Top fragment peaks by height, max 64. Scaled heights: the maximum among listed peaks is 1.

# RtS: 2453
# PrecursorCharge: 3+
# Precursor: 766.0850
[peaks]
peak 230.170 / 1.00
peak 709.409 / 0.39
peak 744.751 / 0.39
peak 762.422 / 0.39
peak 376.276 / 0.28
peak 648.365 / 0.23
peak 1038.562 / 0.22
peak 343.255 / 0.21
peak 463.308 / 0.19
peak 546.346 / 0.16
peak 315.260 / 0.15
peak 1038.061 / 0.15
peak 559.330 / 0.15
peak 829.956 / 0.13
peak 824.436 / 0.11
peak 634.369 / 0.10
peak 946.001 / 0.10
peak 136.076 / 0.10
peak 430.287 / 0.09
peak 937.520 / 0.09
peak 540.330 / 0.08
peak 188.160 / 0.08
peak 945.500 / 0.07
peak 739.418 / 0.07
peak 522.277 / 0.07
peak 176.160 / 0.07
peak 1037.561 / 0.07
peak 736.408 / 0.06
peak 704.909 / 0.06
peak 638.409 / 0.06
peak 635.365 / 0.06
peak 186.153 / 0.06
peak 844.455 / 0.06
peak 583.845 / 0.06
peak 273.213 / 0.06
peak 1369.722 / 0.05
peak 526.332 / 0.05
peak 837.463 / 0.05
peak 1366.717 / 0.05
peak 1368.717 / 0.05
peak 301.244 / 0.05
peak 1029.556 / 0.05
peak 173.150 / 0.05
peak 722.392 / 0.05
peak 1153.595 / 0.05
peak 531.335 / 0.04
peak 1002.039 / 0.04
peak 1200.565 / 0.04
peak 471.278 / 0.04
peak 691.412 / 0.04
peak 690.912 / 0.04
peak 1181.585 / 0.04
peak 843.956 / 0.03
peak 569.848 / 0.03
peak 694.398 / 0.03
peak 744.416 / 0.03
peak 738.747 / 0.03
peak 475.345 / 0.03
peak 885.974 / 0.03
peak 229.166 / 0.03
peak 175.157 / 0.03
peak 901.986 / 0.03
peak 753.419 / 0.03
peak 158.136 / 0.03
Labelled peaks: y1 (376.276), y2 (463.308), b1 (343.255), b2 (430.287), b3 (559.330), b4 (722.392), b5^2 (540.330), b6^2 (583.845), b7^2 (648.365), b8^2 (704.909), b9^2 (762.422), b10^2 (843.956), y3-CH4SO (546.346), y4-CH4SO (709.409), y5-CH4SO (824.436), y6-CH4SO (937.520), y8-CH4SO (1153.595), y8-NH3 (1200.565), b9-H2O^2 (753.419), a1 (315.260), a3 (531.335), a4 (694.398), parent-CH4SO^3 (744.751), immonium Y (136.076), cleaved tag (230.170), b10^2+i (844.455)
Peptide call: [+229.1629]-LSEYK[+229.1629]SELDYM[+15.9949]SK[+229.1629]
Probability: 0.99
Elemental formula: C94[13C]12H169N18[15N]3O32S | Monoisotopic mass: 2295.2277 Da | Error: +2.4 ppm | Share of listed intensity explained: 66% | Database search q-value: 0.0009 | Observed mass: 2295.233 Da | Residues the ladder does not order: none

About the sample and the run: Taxonomy: Mus musculus. Experimental condition: strain: C57BL/6 background; material: tibialis anterior muscle; health: mixed: healthy and Duchenne muscular dystrophy models; time: 80 weeks of age; multiplexed genotypes: wild type, mdx, mdx52 (3 mice each); fraction: IEF fraction 62. Enzyme used for proteolysis: trypsin. Tandem mass spectra were obtained on Q Exactive by means of HCD fragmentation.